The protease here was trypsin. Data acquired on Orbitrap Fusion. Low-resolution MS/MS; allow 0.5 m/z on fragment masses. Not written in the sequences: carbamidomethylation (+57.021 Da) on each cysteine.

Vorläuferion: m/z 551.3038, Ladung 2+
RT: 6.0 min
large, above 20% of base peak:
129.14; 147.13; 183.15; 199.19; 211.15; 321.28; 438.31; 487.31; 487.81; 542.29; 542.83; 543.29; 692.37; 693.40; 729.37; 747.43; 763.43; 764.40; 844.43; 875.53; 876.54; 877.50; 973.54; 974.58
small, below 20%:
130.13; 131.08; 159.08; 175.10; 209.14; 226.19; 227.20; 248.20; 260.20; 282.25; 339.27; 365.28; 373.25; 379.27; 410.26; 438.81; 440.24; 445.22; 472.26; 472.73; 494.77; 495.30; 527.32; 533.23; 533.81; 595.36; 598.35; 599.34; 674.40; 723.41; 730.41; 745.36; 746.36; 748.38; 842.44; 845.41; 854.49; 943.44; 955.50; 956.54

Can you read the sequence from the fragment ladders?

The neutral mass of the precursor (m/z 551.3038, 2+) is 1100.593 Da.

y series, read from the C-terminus, starting from water plus a proton (19.018):
y1 147.13: +128.11 = K/Q
y2 248.20: +101.07 = T
y3 379.27: +131.07 = M
y5 595.36: +216.09 = a gap that could be D + T, or E + S
y6 692.37: +97.01 = P
y7 763.43: +71.06 = A
y8 876.54: +113.11 = L/I
y9 973.54: +97.00 = P
Mass difference, last y ion to MH+: 128.06 = K/Q

Stepping through the b ions from the N-terminus, beginning from a proton (1.007):
b2 226.19: +225.18 = a gap that could be K/Q + P
b3 339.27: +113.08 = L/I
b4 410.26: +70.99 = A
b ion 723.41: +313.15 = an unassigned stretch
b ion 854.49: +131.08 = M
b ion 955.50: +101.01 = T
The whole peptide (MH+ - H2O) lies 128.09 above the last b ion, matching K/Q

Partial sequence: (K/Q)PLAP[216.09]MT(K/Q). Read L as L or I.

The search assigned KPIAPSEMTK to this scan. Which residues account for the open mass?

Gap 216.09 -> SE (216.075)
The peptide's calculated mass is 1100.590 Da.

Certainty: 0.99
Assignments:
973.54	y9
692.37	y6
763.43	y7
876.54	y8
974.58	y9 M+1
129.14	y1-H2O
487.31	y9++
542.29	p-H2O++
764.40	y7 M+1
693.40	y6 M+1
147.13	y1
877.50	y8 M+1
321.28	b3-H2O
226.19	b2
410.26	b4
854.49	b8
438.81	y8++
248.20	y2
339.27	b3
723.41	b7
955.50	b9
379.27	y3
595.36	y5
209.14	b2-NH3
674.40	y6-H2O
746.36	y7-NH3
745.36	y7-H2O